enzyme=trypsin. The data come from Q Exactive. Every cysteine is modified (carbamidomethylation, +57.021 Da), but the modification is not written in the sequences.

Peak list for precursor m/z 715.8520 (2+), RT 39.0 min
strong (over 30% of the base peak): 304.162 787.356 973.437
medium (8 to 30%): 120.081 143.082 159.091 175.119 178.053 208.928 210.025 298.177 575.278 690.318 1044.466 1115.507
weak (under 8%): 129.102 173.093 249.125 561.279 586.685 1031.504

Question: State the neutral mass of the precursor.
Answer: With 1.00728 as the proton mass, (m/z − 1.00728) × 2 = 1429.689 Da.

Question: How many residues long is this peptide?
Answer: A total of 13 residues.

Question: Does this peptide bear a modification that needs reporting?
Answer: No, nothing to report.

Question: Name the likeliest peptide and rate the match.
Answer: LTTAAWPDGVDER, high, 99%

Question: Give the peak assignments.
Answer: 175.12 = y1, 304.16 = y2, 575.28 = y5, 787.36 = y7, 973.44 = y8, 1044.47 = y9, 1115.51 = y10, 298.18 = b3-H2O, 143.08 = internal AA, 173.09 = internal TA, 159.09 = imm(W)